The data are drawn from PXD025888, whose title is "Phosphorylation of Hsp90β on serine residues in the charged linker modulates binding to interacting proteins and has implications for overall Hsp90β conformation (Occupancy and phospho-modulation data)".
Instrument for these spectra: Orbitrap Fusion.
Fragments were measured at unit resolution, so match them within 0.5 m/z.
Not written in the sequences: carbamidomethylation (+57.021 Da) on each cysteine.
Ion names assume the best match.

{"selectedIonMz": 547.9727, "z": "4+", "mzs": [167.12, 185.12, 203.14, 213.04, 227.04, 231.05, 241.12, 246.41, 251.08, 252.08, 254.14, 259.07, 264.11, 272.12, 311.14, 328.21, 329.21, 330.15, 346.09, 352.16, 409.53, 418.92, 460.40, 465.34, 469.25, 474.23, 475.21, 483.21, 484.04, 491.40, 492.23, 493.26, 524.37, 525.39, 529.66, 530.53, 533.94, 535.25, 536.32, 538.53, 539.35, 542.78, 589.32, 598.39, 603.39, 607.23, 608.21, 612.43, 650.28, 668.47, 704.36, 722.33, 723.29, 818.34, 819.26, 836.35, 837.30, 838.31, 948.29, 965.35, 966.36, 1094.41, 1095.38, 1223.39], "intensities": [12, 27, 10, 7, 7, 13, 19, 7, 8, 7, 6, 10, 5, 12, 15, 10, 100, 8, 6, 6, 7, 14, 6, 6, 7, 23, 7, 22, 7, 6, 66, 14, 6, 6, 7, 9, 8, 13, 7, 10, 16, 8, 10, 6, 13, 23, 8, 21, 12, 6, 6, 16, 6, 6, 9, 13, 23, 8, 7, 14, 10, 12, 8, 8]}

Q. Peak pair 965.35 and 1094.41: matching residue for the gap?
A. A difference of 129.06 is observed; it matches glutamate (E), residue mass 129.04.

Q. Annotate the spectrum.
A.
185.12: y1 +R[Label:13C(6)15N(4)]
272.12: y2 +S
329.21: y3 +G
492.23: y4 +Y
607.23: y5 +D
722.33: y6 +D
837.30: y7 +D
966.36: y8 +E
535.25: b4
650.28: b5 +D
836.35: b7 +GE
965.35: b8 +E
483.21: b8 2+
1094.41: b9 +E
1223.39: b10 +E
612.43: b10 2+
167.12: y1-H2O
254.14: y2-H2O
311.14: y3-H2O
474.23: y4-H2O
589.32: y5-H2O
704.36: y6-H2O
818.34: b7-H2O
603.39: b10-H2O 2+
493.26: y4 isotope
608.21: y5 isotope
723.29: y6 isotope
838.31: y7 isotope

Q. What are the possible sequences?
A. K[Label:13C(6)15N(2)]FNHDGEEEEEDDDYGSR[Label:13C(6)15N(4)]
Conf.: firm
Not ruled out: none

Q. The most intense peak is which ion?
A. m/z 329.21 is labelled y3, which refers to the last 3 residues (GSR), charge 1+.

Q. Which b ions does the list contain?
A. b4, b5, b7, b8, b9 and b10.